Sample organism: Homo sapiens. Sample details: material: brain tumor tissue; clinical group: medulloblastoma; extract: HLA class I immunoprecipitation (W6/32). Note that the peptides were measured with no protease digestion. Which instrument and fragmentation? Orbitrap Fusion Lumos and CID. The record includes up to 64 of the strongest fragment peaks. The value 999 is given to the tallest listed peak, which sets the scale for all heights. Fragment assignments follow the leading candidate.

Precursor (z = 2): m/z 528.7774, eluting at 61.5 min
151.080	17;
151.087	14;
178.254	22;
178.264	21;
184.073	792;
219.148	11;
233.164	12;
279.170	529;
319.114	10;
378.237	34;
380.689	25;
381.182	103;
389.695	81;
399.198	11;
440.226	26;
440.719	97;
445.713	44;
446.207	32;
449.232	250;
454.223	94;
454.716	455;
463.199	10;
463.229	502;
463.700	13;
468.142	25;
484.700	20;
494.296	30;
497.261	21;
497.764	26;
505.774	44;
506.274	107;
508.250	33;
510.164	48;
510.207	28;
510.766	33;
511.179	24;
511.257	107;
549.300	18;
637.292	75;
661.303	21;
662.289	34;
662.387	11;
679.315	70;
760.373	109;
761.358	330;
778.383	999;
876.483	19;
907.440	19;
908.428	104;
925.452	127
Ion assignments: 279.170 y2+ +FL, 378.237 y3+ +V, 549.300 y5+ +GN, 662.387 y6+ +L, 508.250 b4+, 679.315 b6+ +GN, 778.383 b7+ +V, 389.695 b7++, 925.452 b8+ +F, 463.229 b8++, 661.303 b6-H2O+, 662.289 b6-NH3+, 760.373 b7-H2O+, 761.358 b7-NH3+, 380.689 b7-H2O++, 381.182 b7-NH3++, 907.440 b8-H2O+, 908.428 b8-NH3+, 454.223 b8-H2O++, 454.716 b8-NH3++
Likeliest peptide: QHELGNVFL
Confidence: very strong, 99%
Close rivals: none
Precursor mass error: +0.2 ppm | Intensity explained: 65% | Cleavages seen: 5 of 8 | From protein: Phosphatidylinositol 3,4,5-trisphosphate-dependent Rac exchanger 1 protein (PREX1, Q8TCU6) | Protein positions: 128-136 | Taxon: Homo sapiens | Observed mass: 1055.540 Da | Residues whose order the peaks leave open: Q1-E3, G5-N6